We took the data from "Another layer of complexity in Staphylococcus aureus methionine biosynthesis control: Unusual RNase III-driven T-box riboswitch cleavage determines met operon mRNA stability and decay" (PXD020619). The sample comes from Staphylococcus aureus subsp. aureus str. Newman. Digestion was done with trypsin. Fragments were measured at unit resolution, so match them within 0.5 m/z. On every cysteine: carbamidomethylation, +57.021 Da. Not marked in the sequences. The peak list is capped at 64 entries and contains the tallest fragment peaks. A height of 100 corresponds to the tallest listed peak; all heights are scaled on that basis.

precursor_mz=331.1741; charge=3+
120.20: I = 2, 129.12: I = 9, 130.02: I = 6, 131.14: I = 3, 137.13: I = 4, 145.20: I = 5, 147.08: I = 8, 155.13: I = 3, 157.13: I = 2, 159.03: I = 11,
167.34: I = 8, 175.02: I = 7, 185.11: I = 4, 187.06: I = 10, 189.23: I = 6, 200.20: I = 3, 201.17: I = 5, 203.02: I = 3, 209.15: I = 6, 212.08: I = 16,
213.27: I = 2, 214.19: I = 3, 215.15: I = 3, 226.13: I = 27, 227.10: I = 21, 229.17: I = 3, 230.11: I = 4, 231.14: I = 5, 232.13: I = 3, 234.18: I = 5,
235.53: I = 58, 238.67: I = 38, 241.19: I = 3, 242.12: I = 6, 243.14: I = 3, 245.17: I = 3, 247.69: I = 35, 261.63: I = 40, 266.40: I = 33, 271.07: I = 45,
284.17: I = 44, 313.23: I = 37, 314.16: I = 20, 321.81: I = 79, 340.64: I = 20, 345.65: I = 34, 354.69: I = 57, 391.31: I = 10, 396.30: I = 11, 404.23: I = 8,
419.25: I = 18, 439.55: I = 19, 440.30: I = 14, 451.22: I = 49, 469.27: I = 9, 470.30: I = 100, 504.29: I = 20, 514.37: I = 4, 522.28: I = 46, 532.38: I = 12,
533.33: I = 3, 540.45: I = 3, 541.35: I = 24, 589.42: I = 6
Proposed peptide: AHIEAWEK[Label:13C(6)15N(2)]
Match confidence: almost certain, 99%
Mods: a heavy SILAC label on K8 | Chemical formula: C39[13C]6H66N10[15N]2O13 | Theoretical neutral mass: 990.5014 Da | Precursor mass error: -1.0 ppm | Intensity explained: 45% | Backbone bonds with an ion: 5 of 7 | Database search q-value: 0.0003 | Protein: Uncharacterized protein (NWMN_0347, A0A0H3K6W6) | Protein's organism: Staphylococcus aureus | Measured neutral mass: 990.500 Da | Order not shown by the fragments: A1-H2, I3-E4
Fragment annotation: {"137.13": "y1-H2O", "155.13": "y1", "159.03": "immonium W", "209.15": "b2", "226.13": "b4^2+", "261.63": "b5^2+", "271.07": "y4^2+", "284.17": "y2", "354.69": "b6^2+", "419.25": "b7^2+", "451.22": "b4", "470.30": "y3", "504.29": "b5-H2O", "522.28": "b5", "541.35": "y4"}